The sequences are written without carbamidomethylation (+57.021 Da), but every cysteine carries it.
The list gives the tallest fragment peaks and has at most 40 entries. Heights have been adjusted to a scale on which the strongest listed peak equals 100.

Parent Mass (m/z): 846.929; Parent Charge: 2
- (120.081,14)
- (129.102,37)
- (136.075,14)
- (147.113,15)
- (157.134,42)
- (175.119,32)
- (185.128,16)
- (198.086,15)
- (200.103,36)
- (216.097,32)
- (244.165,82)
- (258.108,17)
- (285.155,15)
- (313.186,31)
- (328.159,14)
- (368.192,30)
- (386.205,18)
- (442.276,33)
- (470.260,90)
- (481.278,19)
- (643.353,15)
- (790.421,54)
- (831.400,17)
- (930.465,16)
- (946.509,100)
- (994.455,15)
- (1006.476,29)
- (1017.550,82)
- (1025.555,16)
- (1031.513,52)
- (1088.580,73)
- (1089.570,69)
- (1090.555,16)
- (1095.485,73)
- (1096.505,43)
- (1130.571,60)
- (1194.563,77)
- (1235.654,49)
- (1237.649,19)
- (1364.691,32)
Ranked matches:
* AQQEFAAGVFSNPAVR picked at isotope +1 (high)
Modified residues: none | Monoisotopic mass: 1690.8427 Da | Explained intensity: 35% | Bonds covered: 10 of 15 | From protein: Secretory carrier-associated membrane protein 3 (SCAMP3, O14828) | Organism: Homo sapiens | Neutral mass: 1691.843 Da (M+1 peak) | Residues the ladder does not order: A1-Q2, G8-V9, S11-N12, P13-V15
Marked peaks:
- (120.081,14) immonium F
- (129.102,37) ?
- (136.075,14) ?
- (147.113,15) ?
- (157.134,42) ?
- (175.119,32) y1
- (185.128,16) ?
- (198.086,15) ?
- (200.103,36) b2
- (216.097,32) ?
- (244.165,82) ?
- (258.108,17) ?
- (285.155,15) ?
- (313.186,31) ?
- (328.159,14) b3
- (368.192,30) ?
- (386.205,18) ?
- (442.276,33) y4
- (470.260,90) ?
- (481.278,19) ?
- (643.353,15) y6
- (790.421,54) y7
- (831.400,17) ?
- (930.465,16) ?
- (946.509,100) y9
- (994.455,15) ?
- (1006.476,29) ?
- (1017.550,82) y10
- (1025.555,16) ?
- (1031.513,52) ?
- (1088.580,73) y11
- (1089.570,69) ?
- (1090.555,16) ?
- (1095.485,73) ?
- (1096.505,43) ?
- (1130.571,60) ?
- (1194.563,77) ?
- (1235.654,49) y12
- (1237.649,19) ?
- (1364.691,32) y13

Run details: The sample material stems from Homo sapiens. Sample conditions: material: omental adipose tissue; method: label-free, Q Exactive. Digestion protease: trypsin. Fragmentation used: HCD.